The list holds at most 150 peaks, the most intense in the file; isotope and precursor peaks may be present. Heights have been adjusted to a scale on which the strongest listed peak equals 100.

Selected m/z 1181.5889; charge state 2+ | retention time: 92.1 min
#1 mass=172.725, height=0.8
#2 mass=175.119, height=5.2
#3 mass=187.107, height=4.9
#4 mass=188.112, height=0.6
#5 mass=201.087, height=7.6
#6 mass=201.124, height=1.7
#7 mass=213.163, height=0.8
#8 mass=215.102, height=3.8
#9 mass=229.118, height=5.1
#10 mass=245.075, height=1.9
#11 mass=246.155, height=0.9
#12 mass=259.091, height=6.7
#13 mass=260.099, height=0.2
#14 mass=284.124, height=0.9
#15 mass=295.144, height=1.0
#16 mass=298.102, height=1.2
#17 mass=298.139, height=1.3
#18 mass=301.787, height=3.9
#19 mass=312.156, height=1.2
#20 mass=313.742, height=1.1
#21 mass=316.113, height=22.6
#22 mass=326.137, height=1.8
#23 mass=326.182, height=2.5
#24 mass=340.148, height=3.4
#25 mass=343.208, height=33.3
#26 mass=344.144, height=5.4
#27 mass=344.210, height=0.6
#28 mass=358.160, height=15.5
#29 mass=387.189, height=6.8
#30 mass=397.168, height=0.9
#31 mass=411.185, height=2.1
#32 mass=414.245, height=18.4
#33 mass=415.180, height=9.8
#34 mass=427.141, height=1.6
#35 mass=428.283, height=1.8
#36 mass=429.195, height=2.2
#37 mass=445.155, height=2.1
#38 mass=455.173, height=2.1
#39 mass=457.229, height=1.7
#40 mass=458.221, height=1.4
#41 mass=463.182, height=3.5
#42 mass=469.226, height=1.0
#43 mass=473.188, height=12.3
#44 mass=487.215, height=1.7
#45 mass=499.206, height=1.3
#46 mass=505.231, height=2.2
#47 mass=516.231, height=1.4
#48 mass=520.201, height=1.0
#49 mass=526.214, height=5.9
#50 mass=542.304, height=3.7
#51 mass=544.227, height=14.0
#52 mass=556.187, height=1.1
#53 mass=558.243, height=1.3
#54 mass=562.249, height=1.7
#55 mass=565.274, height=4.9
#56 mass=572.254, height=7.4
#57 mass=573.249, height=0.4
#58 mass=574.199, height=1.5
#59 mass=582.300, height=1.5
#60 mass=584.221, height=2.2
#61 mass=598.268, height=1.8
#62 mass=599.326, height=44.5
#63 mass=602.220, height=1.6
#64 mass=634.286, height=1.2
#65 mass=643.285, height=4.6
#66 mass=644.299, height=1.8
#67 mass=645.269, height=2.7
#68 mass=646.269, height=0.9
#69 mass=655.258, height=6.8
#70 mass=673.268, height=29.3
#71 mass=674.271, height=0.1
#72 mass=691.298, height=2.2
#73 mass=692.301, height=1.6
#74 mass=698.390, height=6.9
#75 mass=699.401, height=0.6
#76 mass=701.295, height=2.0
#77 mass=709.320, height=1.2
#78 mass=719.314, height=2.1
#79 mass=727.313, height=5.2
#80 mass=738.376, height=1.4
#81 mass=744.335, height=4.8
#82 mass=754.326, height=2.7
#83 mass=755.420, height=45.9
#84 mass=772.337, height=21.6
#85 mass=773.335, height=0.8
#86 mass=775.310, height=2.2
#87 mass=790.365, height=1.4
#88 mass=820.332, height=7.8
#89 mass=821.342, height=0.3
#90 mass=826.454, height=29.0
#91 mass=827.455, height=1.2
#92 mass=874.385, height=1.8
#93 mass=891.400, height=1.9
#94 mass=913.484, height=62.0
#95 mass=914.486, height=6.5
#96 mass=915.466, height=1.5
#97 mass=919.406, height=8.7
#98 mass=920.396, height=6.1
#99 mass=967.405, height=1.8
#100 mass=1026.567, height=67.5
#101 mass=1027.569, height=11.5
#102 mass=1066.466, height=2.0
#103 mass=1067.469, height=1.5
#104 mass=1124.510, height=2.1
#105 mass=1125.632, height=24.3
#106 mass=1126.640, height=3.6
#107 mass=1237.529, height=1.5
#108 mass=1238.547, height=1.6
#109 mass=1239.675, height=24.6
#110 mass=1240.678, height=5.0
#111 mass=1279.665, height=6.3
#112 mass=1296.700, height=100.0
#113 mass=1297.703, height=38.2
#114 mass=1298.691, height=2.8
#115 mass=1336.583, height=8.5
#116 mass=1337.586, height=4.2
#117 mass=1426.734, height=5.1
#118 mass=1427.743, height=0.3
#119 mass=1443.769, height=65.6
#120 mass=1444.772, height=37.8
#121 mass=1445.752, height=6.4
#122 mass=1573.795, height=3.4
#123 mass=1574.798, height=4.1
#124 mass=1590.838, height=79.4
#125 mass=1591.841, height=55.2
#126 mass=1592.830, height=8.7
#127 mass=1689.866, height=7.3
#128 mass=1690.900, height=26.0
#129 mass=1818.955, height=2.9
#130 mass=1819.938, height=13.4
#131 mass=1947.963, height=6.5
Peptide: AEDVEEVFFGNVLSAGVGQAPAR - 0.99
Calculated monoisotopic mass: 2361.1601 Da | Precursor error: +1.3 ppm | Share of listed intensity explained: 84% | Bonds covered: 21 of 22 | Observed mass: 2361.163 Da | Stretches of unproven order: A1-E2
Fragment ions: 175.119 [y1], 187.107 [int DV-CO], 188.112 [int DV-CO M+1], 201.087 [b2], 201.124 [int LS], 215.102 [int DV], 229.118 [int VE], 245.075 [int ED], 246.155 [y2], 259.091 [int EE], 295.144 [int FF], 298.102 [b3-H2O], 316.113 [b3], 326.137 [int EDV-H2O], 326.182 [y3-NH3], 340.148 [int VEE-H2O], 343.208 [y3], 344.144 [int EDV], 344.210 [y3 M+1], 358.160 [int VEE], 387.189 [a4], 397.168 [b4-H2O], 414.245 [y4], 415.180 [b4], 457.229 [int VEEV], 473.188 [int EDVE], 505.231 [int EEVF], 516.231 [a5], 526.214 [b5-H2O], 542.304 [y5], 544.227 [b5], 582.300 [y6-NH3], 599.326 [y6], 645.269 [a6], 646.269 [a6 M+1], 655.258 [b6-H2O], 673.268 [b6], 674.271 [b6 M+1], 698.390 [y7], 754.326 [b7-H2O], 755.420 [y8], 772.337 [b7], 773.335 [b7 M+1], 826.454 [y9], 827.455 [y9 M+1], 913.484 [y10], 914.486 [y10 M+1], 919.406 [b8], 1026.567 [y11], 1027.569 [y11 M+1], 1066.466 [b9], 1067.469 [b9 M+1], 1125.632 [y12], 1126.640 [y12 M+1], 1237.529 [b11], 1239.675 [y13], 1240.678 [y13 M+1], 1279.665 [y14-NH3], 1296.700 [y14], 1297.703 [y14 M+1], 1426.734 [y15-NH3], 1427.743 [y15-NH3 M+1], 1443.769 [y15], 1444.772 [y15 M+1], 1573.795 [y16-NH3], 1574.798 [y16-NH3 M+1], 1590.838 [y16], 1591.841 [y16 M+1], 1818.955 [y18]

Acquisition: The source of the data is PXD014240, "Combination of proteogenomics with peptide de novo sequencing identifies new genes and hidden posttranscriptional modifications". Derived from Sordaria macrospora. The sample: strain: R19027 (wild type); genotype: wild type; genome: PRJNA391581; material: mycelium; time: 7 days; medium: BMM liquid medium; method: trypsin digestion, pH 8. Proteins were proteolysed with trypsin.